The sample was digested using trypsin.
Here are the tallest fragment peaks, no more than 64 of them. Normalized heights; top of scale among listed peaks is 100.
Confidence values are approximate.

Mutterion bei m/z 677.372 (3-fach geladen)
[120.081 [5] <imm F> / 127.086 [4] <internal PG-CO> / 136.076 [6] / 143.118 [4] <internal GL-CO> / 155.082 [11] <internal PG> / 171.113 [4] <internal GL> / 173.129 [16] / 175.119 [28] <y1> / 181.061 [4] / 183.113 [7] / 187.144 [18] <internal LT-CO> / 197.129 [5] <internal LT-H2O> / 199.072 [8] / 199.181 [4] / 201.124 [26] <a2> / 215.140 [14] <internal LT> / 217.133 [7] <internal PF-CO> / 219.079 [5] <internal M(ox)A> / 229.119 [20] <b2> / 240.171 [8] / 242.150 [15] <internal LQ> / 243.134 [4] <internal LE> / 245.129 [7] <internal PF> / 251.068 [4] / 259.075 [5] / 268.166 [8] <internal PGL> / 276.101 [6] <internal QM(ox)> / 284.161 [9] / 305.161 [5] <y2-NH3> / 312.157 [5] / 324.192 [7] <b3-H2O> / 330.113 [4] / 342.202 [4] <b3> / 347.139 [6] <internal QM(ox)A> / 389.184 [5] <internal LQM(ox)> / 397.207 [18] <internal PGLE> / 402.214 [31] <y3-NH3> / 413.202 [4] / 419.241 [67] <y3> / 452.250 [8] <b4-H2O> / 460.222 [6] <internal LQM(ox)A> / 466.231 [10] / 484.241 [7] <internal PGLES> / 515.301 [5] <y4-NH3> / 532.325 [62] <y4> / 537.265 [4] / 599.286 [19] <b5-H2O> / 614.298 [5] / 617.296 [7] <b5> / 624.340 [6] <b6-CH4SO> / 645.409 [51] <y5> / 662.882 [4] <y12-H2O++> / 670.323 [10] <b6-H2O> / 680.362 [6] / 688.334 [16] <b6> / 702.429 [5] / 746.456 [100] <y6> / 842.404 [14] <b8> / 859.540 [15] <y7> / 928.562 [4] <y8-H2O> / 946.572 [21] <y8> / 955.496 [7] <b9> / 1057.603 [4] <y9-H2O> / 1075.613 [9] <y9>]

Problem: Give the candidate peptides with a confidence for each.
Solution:
1) EVLQM(ox)APGLESLTIIPFR, probability 99%

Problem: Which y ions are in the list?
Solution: y1, y3, y4, y5, y6, y7, y8 and y9.